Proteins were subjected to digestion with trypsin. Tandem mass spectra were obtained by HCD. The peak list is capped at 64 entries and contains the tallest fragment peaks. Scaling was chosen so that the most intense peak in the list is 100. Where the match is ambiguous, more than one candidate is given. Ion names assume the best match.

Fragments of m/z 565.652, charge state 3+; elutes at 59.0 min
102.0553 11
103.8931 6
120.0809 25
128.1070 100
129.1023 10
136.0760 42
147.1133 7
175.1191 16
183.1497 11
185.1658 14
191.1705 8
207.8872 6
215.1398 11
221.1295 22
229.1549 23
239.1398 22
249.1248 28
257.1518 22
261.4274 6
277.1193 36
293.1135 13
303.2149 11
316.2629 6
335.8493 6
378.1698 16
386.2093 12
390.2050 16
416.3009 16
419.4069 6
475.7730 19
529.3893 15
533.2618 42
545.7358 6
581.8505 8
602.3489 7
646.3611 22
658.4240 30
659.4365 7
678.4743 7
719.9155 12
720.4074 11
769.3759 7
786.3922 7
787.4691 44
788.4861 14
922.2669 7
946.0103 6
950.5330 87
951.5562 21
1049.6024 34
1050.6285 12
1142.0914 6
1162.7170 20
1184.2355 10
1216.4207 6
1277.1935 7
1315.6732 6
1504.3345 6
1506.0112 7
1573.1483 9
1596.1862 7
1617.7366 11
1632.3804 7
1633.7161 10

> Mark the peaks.
imm(E) 102.06; imm(F) 120.08; a1 128.11; imm(Y) 136.08; y1 175.12; internal-TF-CO 221.13; a2 229.15; b2-H2O 239.14; internal-TF 249.12; b2 257.15; internal-FE 277.12; internal-YE 293.11; y2 303.21; internal-TFE 378.17; b3-H2O 386.21; internal-FEL 390.21; y3 416.30; y7++ 475.77; y4 529.39; b4 533.26; y9++ 581.85; y10++ 646.36; y5 658.42; y6 787.47; y7 950.53; y8 1049.60

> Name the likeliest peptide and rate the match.
[Acetyl]-ITFELVYEELLKR
Confidence: 99%

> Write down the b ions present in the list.
b2 and b4.

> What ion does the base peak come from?
At m/z 128.1070: a1, corresponding to the first residue (I), charge 1+, minus CO.